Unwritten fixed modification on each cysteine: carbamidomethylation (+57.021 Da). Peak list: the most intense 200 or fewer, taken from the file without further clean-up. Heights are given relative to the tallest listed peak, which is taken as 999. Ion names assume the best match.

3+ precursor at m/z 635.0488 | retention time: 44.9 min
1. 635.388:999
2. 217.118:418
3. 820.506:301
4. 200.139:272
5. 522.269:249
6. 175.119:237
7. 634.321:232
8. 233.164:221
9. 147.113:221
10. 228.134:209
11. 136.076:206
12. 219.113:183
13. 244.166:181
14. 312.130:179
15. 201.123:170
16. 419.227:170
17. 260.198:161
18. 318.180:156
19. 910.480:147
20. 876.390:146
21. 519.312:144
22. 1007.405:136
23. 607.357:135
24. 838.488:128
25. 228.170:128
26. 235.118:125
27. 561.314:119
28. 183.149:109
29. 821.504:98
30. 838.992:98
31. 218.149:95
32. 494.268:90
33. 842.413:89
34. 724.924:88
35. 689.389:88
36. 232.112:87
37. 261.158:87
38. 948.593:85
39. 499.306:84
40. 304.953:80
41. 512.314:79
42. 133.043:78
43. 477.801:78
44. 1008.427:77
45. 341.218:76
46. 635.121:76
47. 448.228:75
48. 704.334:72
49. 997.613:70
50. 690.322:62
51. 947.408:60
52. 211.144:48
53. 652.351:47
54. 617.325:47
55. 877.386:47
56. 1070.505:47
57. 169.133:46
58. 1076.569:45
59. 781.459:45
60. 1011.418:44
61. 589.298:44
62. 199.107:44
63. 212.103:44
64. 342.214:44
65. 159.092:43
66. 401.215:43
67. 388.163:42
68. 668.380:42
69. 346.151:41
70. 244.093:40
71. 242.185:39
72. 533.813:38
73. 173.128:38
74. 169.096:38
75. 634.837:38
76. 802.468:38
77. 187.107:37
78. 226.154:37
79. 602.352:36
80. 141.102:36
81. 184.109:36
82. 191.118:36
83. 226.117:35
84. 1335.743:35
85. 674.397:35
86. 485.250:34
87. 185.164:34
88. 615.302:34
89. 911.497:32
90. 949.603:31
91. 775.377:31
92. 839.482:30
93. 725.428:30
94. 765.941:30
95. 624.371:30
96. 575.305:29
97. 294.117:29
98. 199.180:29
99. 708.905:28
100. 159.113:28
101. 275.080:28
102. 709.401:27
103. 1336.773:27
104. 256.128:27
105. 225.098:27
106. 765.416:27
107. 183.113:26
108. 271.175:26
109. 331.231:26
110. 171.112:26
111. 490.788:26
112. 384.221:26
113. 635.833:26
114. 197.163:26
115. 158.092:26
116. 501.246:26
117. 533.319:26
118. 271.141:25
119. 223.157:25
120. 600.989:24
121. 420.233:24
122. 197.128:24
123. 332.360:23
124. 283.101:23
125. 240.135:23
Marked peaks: immonium C(cam) = 133.043, y_1 = 147.113, b_2-17 = 211.144, b_2 = 228.170, y_2-18 = 242.185, y_2 = 260.198, b_3 = 342.214, b_9-18^2 = 533.319, b_9-17^2 = 533.813, y_5-17 = 607.357, y_11^2 = 668.380, y_12^2 = 724.924, y_12^2 13C = 725.428, b_13^2 = 765.941, y_13^2 = 781.459, y_7 = 820.506, y_7 13C = 821.504, y_14^2 = 838.488, y_14^2 13C = 838.992, y_8 = 948.593, y_8 13C = 949.603, y_11 = 1335.743
Candidate peptides:
#1 VKNILNCIKPVNHIIK (confidence 99%)
Molecular formula: C86H151N25O21S
Calculated mass: 1902.1237 Da
Precursor error: +0.5 ppm
Backbone bonds with an ion: 9 of 15
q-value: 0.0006
From protein: glutamate dehydrogenase [NAD(P)(+)] (DPMN_024306, A0A9D4LPJ0)
Protein positions: 87-102
Organism: Dreissena polymorpha
Neutral mass: 1902.125 Da
Order not fixed by the main ion series: V1-K2, N6-I8, P10-H13

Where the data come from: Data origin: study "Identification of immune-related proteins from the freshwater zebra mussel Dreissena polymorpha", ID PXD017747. Taxon: Dreissena polymorpha. Proteolytic enzyme: trypsin. Mass spectrometer used: Q Exactive HF.